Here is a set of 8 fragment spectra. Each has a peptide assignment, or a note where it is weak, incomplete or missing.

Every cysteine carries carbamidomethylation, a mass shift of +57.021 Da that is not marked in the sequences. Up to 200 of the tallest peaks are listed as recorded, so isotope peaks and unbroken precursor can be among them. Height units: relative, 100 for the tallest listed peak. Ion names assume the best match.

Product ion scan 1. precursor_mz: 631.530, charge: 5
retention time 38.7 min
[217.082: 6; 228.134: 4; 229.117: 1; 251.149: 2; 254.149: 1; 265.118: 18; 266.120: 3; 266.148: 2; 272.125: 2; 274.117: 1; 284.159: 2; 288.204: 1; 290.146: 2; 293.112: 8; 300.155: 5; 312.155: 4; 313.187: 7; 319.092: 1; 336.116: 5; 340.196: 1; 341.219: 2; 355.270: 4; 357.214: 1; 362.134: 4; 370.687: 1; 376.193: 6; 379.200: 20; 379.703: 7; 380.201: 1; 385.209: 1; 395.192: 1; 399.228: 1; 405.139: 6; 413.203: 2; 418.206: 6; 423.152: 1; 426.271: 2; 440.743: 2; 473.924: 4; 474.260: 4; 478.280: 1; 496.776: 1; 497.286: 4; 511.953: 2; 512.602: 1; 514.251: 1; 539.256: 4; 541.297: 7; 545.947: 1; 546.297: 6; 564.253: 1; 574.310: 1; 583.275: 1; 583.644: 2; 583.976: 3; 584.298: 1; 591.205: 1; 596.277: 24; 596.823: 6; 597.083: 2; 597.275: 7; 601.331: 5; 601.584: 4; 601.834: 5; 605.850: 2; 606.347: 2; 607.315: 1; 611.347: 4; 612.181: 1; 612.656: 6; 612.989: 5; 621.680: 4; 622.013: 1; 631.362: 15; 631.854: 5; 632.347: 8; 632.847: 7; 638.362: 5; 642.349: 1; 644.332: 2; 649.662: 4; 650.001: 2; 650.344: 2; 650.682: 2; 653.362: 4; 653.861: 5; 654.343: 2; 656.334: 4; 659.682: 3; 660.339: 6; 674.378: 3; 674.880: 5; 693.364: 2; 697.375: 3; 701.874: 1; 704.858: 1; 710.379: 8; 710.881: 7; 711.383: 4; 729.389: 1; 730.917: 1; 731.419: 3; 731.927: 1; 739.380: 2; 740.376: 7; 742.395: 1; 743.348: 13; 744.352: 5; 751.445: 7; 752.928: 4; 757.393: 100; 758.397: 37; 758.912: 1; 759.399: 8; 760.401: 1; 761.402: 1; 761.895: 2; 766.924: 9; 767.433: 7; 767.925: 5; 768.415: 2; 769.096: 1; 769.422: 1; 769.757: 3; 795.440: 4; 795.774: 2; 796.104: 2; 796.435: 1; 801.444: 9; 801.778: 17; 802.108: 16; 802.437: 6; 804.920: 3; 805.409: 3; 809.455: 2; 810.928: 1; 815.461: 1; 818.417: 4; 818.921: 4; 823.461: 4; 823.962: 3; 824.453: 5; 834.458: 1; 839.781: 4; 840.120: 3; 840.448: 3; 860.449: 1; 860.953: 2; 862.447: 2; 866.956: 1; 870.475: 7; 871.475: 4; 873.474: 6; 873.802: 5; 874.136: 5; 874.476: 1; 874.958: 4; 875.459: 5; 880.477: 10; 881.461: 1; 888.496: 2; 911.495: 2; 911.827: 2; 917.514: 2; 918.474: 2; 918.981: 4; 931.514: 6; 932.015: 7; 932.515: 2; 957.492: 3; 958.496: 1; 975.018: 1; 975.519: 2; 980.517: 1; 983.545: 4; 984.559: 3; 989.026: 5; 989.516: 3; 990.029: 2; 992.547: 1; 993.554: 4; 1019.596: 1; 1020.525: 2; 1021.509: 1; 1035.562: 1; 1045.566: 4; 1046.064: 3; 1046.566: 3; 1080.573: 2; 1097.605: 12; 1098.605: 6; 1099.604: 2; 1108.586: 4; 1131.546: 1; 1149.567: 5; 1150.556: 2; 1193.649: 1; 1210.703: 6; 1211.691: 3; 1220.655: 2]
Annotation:
y2 +DR	290.146
y3 +Q	418.206
y4 +K	546.297
y5 +N	660.339
y6 +P	757.393
y6++	379.200
y7 +I	870.475
y8 +L	983.545
y9 +N	1097.605
y10 +I	1210.703
y10++	605.850
y11++ +H	674.378
y12++ +L	730.917
y13++ +E	795.440
y16++ +SGK	931.514
y17++ +D	989.026
y17+++	659.682
y18++ +L	1045.566
y18+++	697.375
y20+++ +SK	769.096
y21+++ +P	801.444
y22+++ +D	839.781
y23+++ +T	873.474
b2 +[Carbamyl]-YE	336.116
b3 +S	423.152
y6-H2O	739.380
y6-NH3	740.376
y6-NH3++	370.687
y9-NH3	1080.573
y10-NH3	1193.649
y17-NH3++	980.517
b3-H2O	405.139
int. ES	217.082
int. IN	228.134
int. LD	229.117
int. LH	251.149
int. PSK	313.187
int. PNK	340.196
int. INL	341.219
int. KLD	357.214
int. PSKL	426.271
int. PSKLD	541.297
y6++ M+1	379.703
y6++ M+2	380.201
y10++ M+1	606.347
y11++ M+1	674.880
y6 M+1	758.397
y6 M+2	759.399
y6 M+3	760.401
y21+++ M+1	801.778
y21+++ M+2	802.108
y21+++ M+3	802.437
y22+++ M+1	840.120
y22+++ M+2	840.448
y7 M+1	871.475
y23+++ M+1	873.802
y23+++ M+2	874.136
y23+++ M+3	874.476
y16++ M+1	932.015
y16++ M+2	932.515
y18++ M+1	1046.064
y18++ M+2	1046.566
y9 M+1	1098.605
y9 M+2	1099.604
Ranking:
- [Carbamyl]-YESLTDPSKLDSGKELHINLIPNKQDR	near certain

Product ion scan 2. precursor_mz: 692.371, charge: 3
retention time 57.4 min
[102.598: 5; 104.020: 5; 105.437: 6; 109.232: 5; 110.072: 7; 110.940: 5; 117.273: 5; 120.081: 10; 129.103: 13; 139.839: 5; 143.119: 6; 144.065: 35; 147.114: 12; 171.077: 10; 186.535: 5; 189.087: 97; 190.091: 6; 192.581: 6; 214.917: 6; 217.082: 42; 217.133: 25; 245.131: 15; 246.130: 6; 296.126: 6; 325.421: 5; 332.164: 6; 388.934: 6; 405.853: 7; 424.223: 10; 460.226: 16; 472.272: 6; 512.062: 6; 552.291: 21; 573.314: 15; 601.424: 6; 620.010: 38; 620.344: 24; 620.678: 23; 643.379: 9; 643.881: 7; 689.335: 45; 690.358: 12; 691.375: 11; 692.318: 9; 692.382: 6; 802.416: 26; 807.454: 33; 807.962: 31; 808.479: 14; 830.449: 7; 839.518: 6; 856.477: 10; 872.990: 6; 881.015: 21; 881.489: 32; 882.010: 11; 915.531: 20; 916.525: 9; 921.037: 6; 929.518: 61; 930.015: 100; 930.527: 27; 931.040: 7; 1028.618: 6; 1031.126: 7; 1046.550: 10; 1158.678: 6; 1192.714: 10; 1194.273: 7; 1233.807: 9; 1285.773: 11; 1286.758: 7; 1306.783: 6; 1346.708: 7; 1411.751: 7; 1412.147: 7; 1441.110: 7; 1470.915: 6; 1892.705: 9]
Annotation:
y1 +K	147.114
y3 +NY	424.223
y5 +HQ	689.335
y6 +I	802.416
y10++	643.379
y13++ +SQI	807.454
y15++ +PF	929.518
y15+++	620.010
b2 +DT	217.082
y1-H2O	129.103
b3-H2O	296.126
a2	189.087
H immonium	110.072
F immonium	120.081
a2 M+1	190.091
y15+++ M+1	620.344
y15+++ M+2	620.678
y10++ M+1	643.881
y13++ M+1	807.962
y15++ M+1	930.015
Ranking:
- DTPFSQIKEIIIHQNYK at M+1	very likely

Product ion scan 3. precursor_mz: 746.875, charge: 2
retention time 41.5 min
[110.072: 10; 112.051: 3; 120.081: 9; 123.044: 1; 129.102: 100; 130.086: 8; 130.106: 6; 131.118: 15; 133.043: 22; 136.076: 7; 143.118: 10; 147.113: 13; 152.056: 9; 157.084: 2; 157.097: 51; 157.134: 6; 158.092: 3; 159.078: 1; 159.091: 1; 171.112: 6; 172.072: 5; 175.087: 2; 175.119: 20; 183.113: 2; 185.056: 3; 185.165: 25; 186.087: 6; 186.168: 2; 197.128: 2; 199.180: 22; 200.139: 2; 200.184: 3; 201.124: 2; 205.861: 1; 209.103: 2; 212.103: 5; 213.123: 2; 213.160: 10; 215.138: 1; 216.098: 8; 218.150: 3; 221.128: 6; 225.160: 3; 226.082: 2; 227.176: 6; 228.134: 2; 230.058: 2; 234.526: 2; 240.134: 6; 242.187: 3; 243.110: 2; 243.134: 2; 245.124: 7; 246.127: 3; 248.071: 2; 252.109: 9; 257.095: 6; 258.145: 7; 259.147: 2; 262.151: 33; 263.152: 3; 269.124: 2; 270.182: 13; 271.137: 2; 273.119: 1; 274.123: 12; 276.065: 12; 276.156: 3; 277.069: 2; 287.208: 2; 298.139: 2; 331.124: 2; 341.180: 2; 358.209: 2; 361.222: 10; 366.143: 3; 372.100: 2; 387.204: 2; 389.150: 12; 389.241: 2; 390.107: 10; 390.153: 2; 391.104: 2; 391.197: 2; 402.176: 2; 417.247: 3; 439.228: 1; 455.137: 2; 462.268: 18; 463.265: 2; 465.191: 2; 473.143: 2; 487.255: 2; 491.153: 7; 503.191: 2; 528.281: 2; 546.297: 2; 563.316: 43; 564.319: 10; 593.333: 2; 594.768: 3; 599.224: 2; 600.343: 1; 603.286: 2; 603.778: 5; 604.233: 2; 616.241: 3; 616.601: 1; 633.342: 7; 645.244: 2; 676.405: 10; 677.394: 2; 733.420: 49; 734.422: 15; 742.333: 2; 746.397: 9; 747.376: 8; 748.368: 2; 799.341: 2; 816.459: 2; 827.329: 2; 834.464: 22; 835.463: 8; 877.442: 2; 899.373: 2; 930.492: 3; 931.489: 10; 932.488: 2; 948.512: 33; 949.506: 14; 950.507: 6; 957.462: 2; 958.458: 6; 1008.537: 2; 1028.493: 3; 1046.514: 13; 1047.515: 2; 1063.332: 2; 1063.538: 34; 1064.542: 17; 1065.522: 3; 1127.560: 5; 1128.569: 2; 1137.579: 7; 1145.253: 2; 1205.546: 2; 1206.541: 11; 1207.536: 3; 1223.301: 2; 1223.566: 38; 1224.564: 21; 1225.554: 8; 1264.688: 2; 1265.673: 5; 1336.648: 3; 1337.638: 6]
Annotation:
y1 +R	175.119
y2 +S	262.151
y3 +V	361.222
y4 +T	462.268
y5 +T	563.316
y6 +I	676.405
y7 +G	733.420
y8 +T	834.464
y9 +N	948.512
y10 +D	1063.538
y11 +C	1223.566
y12 +I	1336.648
b1 +[Carbamyl]-I	157.097
b2 +I	270.182
y1-NH3	158.092
y2-NH3	245.124
y7-H2O++	358.209
y8-H2O	816.459
y9-H2O	930.492
y9-NH3	931.489
y10-NH3	1046.514
y11-NH3	1206.541
y11-H2O++	603.286
y11-NH3++	603.778
b7-H2O	799.341
a1	129.102
a2	242.187
int. GI-CO	143.118
int. TG	159.078
int. GI	171.112
int. TV-H2O	183.113
int. IT-H2O	197.128
int. TV	201.124
int. IT	215.138
int. NT	216.098
int. IC-CO	246.127
int. CD-CO	248.071
int. NTG	273.119
int. IC	274.123
int. CD	276.065
int. DNT	331.124
int. ICD	389.150
int. CDN	390.107
int. CDNT	491.153
int. ICDN	503.191
C(cam) immonium	133.043
a1 M+1	130.106
y2 M+1	263.152
int. CD M+1	277.069
int. ICD M+1	390.153
y5 M+1	564.319
y7 M+1	734.422
y8 M+1	835.463
y9-NH3 M+1	932.488
y10-NH3 M+1	1047.515
y10 M+1	1064.542
y11-NH3 M+1	1207.536
y11 M+1	1224.564
Ranking:
- [Carbamyl]-IICDNTGITTVSR	near certain

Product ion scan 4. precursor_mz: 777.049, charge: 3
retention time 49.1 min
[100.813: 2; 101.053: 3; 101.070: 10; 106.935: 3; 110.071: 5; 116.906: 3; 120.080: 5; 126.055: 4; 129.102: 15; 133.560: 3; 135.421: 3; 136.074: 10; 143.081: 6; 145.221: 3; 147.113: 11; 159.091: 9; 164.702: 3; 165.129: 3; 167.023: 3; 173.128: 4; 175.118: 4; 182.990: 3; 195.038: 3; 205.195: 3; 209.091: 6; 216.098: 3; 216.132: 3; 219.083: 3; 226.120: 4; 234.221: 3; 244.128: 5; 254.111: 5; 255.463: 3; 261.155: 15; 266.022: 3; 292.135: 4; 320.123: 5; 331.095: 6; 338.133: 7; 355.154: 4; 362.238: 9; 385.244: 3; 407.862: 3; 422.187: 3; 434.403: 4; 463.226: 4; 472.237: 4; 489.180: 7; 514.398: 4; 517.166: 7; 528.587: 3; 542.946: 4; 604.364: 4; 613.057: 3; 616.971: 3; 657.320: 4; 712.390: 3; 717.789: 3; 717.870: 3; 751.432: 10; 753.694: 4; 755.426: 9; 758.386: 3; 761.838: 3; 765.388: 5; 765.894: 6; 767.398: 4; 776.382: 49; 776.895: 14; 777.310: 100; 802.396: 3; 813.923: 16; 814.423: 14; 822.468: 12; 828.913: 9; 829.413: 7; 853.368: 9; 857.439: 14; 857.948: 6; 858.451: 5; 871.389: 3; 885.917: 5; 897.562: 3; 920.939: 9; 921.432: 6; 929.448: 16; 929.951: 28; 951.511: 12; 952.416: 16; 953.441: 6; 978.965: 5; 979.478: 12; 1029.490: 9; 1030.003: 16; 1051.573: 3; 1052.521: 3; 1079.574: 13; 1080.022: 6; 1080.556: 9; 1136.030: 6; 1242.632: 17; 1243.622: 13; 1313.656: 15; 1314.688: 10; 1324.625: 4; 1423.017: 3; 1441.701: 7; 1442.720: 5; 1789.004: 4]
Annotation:
y1 +K	147.113
y3 +SK	362.238
y5 +EI	604.364
y6 +F	751.432
y7 +A	822.468
y8 +E	951.511
y9 +Q	1079.574
y10 +Y	1242.632
y11 +A	1313.656
y14++ +SQQ	828.913
y16++ +SN	929.448
y19++ +TTV	1080.022
b4	472.237
y1-H2O	129.102
y16-NH3++	920.939
b2-H2O	254.111
a1	143.081
a2	244.128
Q immonium	101.070
F immonium	120.080
Y immonium	136.074
y14++ M+1	829.413
y16++ M+1	929.951
Ranking:
- [Acetyl]-QTTVSNSQQAYQEAFEISKK	near certain

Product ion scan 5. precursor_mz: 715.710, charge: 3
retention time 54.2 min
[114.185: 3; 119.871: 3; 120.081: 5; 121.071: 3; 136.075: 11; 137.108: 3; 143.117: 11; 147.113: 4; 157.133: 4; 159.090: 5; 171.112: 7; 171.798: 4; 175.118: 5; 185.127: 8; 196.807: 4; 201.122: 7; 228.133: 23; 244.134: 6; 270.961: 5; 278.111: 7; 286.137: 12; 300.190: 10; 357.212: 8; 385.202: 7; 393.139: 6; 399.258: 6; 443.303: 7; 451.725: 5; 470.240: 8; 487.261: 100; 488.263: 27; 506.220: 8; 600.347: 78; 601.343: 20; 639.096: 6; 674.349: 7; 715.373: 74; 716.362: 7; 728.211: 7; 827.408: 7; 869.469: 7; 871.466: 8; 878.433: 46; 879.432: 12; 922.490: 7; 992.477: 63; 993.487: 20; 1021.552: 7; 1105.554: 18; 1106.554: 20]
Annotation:
y1 +R	175.118
y4 +PTN	487.261
y4++	244.134
y5 +L	600.347
y7 +YD	878.433
y8 +N	992.477
y9 +I	1105.554
b2 +GI	171.112
b3 +D	286.137
y15-H2O++	871.466
b9-H2O	922.490
a2	143.117
int. SL	201.122
int. VQ	228.133
int. NY	278.111
int. VSL	300.190
int. NYD	393.139
int. VSLV	399.258
int. INYD	506.220
Y immonium	136.075
y4 M+1	488.263
y7 M+1	879.432
y8 M+1	993.487
y9 M+1	1106.554
Ranking:
- GIDVQQVSLVINYDLPTNR at M+1	toss-up
- GIDVQQ[Deamidated]VSLVINYDLPTNR	long shot
- GIDVQ[Deamidated]QVSLVINYDLPTNR	long shot

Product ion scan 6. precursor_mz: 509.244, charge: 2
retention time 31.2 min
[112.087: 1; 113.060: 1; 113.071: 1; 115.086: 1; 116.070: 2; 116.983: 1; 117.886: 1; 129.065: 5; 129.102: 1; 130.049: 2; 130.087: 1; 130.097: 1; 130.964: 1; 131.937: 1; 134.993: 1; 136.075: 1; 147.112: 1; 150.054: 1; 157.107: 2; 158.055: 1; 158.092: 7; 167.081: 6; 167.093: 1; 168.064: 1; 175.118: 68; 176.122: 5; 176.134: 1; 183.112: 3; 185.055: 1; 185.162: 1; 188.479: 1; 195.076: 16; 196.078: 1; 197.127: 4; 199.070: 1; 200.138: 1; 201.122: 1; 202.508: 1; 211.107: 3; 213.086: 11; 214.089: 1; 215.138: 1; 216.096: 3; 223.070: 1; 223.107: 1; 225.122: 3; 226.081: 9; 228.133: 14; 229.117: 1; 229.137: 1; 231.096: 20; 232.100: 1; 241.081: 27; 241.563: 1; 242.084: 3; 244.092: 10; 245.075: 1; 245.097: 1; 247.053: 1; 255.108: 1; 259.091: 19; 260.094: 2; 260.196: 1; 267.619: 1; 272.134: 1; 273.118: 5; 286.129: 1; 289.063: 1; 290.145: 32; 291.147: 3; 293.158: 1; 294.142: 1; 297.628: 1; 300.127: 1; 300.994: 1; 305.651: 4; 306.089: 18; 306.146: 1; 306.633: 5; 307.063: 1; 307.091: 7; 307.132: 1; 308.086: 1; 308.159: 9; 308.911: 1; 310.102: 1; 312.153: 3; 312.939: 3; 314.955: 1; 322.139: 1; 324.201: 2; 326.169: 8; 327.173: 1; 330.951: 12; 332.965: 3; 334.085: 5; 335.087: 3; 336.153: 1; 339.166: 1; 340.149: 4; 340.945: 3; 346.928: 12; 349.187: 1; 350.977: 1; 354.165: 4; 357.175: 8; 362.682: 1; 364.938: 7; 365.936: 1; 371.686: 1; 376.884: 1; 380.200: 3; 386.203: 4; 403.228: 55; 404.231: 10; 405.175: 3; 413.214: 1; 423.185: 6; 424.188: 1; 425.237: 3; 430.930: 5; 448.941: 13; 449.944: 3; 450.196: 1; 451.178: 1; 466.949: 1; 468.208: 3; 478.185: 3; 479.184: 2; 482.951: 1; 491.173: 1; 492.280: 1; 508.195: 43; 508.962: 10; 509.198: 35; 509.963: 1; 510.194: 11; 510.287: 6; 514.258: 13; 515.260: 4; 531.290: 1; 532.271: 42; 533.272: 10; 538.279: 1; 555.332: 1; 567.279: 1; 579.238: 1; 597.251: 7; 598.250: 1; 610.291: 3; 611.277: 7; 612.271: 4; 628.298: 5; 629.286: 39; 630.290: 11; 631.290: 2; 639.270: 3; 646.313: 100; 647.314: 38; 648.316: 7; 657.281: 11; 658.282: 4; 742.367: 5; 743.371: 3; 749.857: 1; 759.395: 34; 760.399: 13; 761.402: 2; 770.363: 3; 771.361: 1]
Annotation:
y1 +R	175.118
y2 +N[Deamidated]	290.145
y3 +L	403.228
y4 +E	532.271
y5 +N	646.313
y6 +I	759.395
y6++	380.200
b2 +EE	259.091
y1-H2O	157.107
y1-NH3	158.092
y2-H2O	272.134
y2-NH3	273.118
y3-NH3	386.203
y4-H2O	514.258
y5-H2O	628.298
y5-NH3	629.286
y6-NH3	742.367
y6-NH3++	371.686
b2-H2O	241.081
b3-H2O	354.165
b4-H2O	468.208
b5-H2O	597.251
a2	231.096
int. IN-CO	200.138
int. LN[Deamidated]-CO	201.122
int. NE-CO	216.096
int. NE-H2O	226.081
int. IN	228.133
int. LN[Deamidated]	229.117
int. NE	244.092
int. EIN-H2O	339.166
int. EIN	357.175
R-NH3 immonium	112.087
y1 M+1	176.122
int. IN M+1	229.137
a2 M+1	232.100
b2-H2O M+1	242.084
int. NE M+1	245.097
b2 M+1	260.094
y2 M+1	291.147
y3 M+1	404.231
y4-H2O M+1	515.260
y4 M+1	533.272
b5-H2O M+1	598.250
y5-NH3 M+1	630.290
y5-NH3 M+2	631.290
y5 M+1	647.314
y5 M+2	648.316
y6-NH3 M+1	743.371
y6 M+1	760.399
y6 M+2	761.402
Ranking:
- EEINELN[Deamidated]R	near certain

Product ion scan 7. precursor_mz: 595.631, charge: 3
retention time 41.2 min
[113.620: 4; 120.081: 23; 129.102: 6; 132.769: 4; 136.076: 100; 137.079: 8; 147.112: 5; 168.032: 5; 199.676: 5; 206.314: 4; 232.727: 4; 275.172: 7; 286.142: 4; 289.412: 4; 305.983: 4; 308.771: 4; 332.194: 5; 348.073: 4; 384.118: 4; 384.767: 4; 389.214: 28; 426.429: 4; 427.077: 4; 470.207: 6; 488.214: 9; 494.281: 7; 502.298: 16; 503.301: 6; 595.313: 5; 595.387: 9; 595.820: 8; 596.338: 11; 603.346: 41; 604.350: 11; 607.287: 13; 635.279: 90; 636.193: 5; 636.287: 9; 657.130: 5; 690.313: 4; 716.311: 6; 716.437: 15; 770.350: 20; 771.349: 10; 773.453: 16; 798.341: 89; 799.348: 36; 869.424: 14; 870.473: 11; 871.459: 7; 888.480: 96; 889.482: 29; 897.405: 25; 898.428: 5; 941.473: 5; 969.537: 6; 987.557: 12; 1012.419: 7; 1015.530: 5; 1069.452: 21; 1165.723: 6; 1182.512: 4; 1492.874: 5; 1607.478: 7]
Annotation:
y1 +K	147.112
y2 +Q	275.172
y3 +G	332.194
y4 +G	389.214
y5 +L	502.298
y6 +T	603.346
y7 +L	716.437
y8 +G	773.453
y1-H2O	129.102
y9-NH3	870.473
y10-NH3	969.537
F immonium	120.081
Y immonium	136.076
Y immonium M+1	137.079
y5 M+1	503.301
y6 M+1	604.350
Ranking:
- [Carbamyl]-DRSSFYVNGLTLGGQK	very likely

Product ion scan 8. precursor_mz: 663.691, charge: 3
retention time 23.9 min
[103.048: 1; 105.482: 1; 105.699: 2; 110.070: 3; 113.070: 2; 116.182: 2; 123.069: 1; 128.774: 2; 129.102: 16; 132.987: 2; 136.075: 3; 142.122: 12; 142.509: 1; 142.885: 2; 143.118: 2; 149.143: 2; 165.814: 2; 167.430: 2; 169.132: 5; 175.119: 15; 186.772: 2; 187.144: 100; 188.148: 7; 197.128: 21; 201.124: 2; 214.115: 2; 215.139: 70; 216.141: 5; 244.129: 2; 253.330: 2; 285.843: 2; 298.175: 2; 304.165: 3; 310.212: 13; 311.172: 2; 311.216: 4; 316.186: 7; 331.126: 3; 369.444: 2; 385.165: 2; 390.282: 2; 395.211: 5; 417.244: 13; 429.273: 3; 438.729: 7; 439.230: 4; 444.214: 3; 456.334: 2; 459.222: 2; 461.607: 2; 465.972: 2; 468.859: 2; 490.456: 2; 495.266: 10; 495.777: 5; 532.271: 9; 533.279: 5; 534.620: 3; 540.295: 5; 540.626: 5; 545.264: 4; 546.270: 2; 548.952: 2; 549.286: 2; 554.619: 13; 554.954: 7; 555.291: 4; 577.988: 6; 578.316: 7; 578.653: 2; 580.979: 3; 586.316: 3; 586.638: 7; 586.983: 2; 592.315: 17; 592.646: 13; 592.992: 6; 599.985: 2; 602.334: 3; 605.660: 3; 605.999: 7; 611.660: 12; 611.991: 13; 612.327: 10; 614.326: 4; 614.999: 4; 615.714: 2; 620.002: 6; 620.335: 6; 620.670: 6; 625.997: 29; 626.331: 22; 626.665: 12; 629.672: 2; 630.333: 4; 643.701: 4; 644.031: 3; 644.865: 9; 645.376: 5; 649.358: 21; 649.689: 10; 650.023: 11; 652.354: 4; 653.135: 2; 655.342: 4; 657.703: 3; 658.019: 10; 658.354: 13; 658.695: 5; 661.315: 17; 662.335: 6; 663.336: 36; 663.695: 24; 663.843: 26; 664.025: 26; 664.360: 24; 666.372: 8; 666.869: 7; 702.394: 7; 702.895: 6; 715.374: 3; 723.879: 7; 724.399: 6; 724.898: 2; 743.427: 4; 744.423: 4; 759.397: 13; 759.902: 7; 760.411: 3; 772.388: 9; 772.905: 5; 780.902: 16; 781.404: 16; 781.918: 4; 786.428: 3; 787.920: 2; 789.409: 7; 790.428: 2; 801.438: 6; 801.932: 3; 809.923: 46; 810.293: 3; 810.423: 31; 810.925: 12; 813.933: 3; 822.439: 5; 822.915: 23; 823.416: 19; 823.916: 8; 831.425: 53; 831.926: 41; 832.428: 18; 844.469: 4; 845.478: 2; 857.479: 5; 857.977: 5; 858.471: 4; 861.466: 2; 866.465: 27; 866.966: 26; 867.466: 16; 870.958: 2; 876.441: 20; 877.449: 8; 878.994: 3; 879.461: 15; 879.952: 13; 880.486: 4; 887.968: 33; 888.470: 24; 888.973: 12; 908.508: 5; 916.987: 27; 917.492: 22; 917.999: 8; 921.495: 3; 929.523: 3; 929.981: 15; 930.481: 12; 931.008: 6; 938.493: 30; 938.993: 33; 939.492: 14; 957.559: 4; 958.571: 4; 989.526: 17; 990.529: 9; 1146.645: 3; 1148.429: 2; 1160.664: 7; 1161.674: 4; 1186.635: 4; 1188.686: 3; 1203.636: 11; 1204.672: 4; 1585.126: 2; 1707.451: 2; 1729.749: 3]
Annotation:
y1 +R	175.119
y2 +E	304.165
y3 +I	417.244
y4 +D	532.271
y5 +E	661.315
y6 +K	789.409
y6++	395.211
y7 +S	876.441
y7++	438.729
y8 +L	989.526
y8++	495.266
y10 +GR[Deamidated]	1203.636
y11++ +K	666.372
y12++ +D	723.879
y13++ +N	780.902
y14++ +T	831.425
y14+++	554.619
y15++ +I	887.968
y16++ +T	938.493
y16+++	625.997
b2 +IT	215.139
b4 +IT	429.273
b7 +NDK	786.428
y6-NH3	772.388
y12-NH3++	715.374
y14-NH3++	822.915
y15-NH3++	879.461
y16-NH3++	929.981
b2-H2O	197.128
b3-H2O	310.212
b11-NH3++	592.315
a2	187.144
p-NH3+++	658.019
p+++	663.695
int. LS	201.124
int. DK	244.129
int. TIT-H2O	298.175
int. TIT	316.186
int. TND	331.126
int. TNDK	459.222
a2 M+1	188.148
b2 M+1	216.141
b3-H2O M+1	311.216
y7++ M+1	439.230
y4 M+1	533.279
y14+++ M+1	554.954
y14+++ M+2	555.291
y16+++ M+1	626.331
y16+++ M+2	626.665
p-NH3+++ M+1	658.354
p+++ M+1	664.025
p+++ M+2	664.360
y11++ M+1	666.869
y13++ M+1	781.404
y14-NH3++ M+1	823.416
y14-NH3++ M+2	823.916
y14++ M+1	831.926
y14++ M+2	832.428
y7 M+1	877.449
y15++ M+1	888.470
y15++ M+2	888.973
y16-NH3++ M+1	930.481
y16++ M+1	938.993
y16++ M+2	939.492
y8 M+1	990.529
Ranking:
- ITITNDKGR[Deamidated]LSKEDIER	near certain

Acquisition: Species: Homo sapiens. The digest was prepared with trypsin. The fragments were produced by HCD.